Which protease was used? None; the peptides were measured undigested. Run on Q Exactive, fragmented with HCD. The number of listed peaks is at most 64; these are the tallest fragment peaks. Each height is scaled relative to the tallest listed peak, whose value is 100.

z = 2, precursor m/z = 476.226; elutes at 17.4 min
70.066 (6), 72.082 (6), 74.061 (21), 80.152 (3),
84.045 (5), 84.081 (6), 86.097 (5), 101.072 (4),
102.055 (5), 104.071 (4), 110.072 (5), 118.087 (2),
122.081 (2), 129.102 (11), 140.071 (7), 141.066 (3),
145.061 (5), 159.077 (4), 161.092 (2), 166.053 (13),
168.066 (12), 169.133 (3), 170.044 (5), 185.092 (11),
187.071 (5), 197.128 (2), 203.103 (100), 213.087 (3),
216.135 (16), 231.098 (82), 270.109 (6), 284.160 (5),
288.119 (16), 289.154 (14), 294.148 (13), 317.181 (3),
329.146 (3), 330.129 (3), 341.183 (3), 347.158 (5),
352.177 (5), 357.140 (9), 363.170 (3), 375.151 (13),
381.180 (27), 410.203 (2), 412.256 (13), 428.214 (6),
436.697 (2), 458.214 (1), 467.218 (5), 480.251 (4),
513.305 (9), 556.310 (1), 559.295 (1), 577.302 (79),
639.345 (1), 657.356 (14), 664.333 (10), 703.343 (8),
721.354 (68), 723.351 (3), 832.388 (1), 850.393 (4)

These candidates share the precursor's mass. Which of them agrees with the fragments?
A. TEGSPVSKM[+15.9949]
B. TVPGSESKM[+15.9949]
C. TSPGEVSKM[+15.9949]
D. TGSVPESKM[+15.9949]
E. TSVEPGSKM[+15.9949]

TEGSPVSKM[+15.9949], option A. Series b and y, matched ions: 12 for A, 4 for B, 5 for C, 5 for D and 4 for E.

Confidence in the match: 99%
Ions assigned: a2 at 203.103, b2 at 231.098, y5 at 577.302, y7 at 721.354, y3 at 381.180, a1 at 74.061, int SK at 216.135, b3 at 288.119, y5^2+ at 289.154, y7-CH4SO at 657.356, y1 at 166.053, y2 at 294.148, int PVSK at 412.256, b4 at 375.151, int SP at 185.092, y6 at 664.333, y5-CH4SO at 513.305, b4-H2O at 357.140, y7-H2O at 703.343, immonium K-NH3 at 84.081, immonium V at 72.082, immonium P at 70.066, b3-H2O at 270.109, int GS at 145.061, a4 at 347.158, prec-H2O^2+ at 467.218, int EG at 187.071, int SPV at 284.160, immonium E-H2O at 84.045, immonium E at 102.055, y7-H2O^2+ at 352.177, y4 at 480.251, int EG-CO at 159.077, y8 at 850.393, int PV-CO at 169.133, b2-H2O at 213.087, int GSPV at 341.183, y3-CH4SO at 317.181, y3-H2O at 363.170, int PV at 197.128, y5-H2O at 559.295, y8-H2O at 832.388